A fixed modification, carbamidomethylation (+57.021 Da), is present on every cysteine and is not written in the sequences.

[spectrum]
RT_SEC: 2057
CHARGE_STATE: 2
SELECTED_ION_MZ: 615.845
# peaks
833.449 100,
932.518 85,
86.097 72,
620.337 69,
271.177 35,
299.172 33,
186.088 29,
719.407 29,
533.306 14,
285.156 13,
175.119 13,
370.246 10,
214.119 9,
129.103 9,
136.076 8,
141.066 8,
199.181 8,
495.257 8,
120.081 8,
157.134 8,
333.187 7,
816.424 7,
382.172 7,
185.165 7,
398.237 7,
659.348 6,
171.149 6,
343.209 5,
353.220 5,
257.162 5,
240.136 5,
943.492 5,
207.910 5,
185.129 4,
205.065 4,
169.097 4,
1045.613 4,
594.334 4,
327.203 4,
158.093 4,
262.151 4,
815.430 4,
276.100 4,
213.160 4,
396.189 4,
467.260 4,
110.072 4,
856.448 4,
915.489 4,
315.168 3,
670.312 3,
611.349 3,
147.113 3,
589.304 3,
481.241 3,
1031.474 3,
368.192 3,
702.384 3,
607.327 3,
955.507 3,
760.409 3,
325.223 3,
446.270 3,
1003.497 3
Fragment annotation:
86.097  immonium L/I
157.134  int. AI-CO
158.093  a3
175.119  y1
185.129  int. AI
185.165  int. IV-CO
186.088  b3
213.160  int. IV
214.119  int. VN
262.151  y2
271.177  a4
299.172  b4
327.203  int. IVN
333.187  y3
370.246  a5
398.237  b5
446.270  y4
495.257  b6-NH3
533.306  y5
607.327  precursor-NH3^2
611.349  b7
620.337  y6
702.384  y7-NH3
719.407  y7
815.430  y8-H2O
816.424  y8-NH3
833.449  y8
915.489  y9-NH3
932.518  y9
1045.613  y10
First choice: GGAIVNVSSIASR, 0.99
Modifications: none; Elemental formula: C51H91N17O18; Calculated mass: 1229.6728 Da; Backbone bonds with an ion: 10 of 12; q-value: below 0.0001; Precursor neutral mass: 1229.675 Da; Order taken from the database: G1-A3

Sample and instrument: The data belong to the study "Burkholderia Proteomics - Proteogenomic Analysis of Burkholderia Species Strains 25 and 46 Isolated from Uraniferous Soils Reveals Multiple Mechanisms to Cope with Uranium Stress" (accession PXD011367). In terms of species, the sample is from Burkholderia sp. H5.7(2011). The sample: strain: SRS-46; genome: SAMN08567954; material: cells; treatment: untreated (no uranium); dose: 0 µM uranium; time: 1 day; medium: 4 M medium with 0.04% yeast extract. Enzyme: trypsin. MS used: Q Exactive.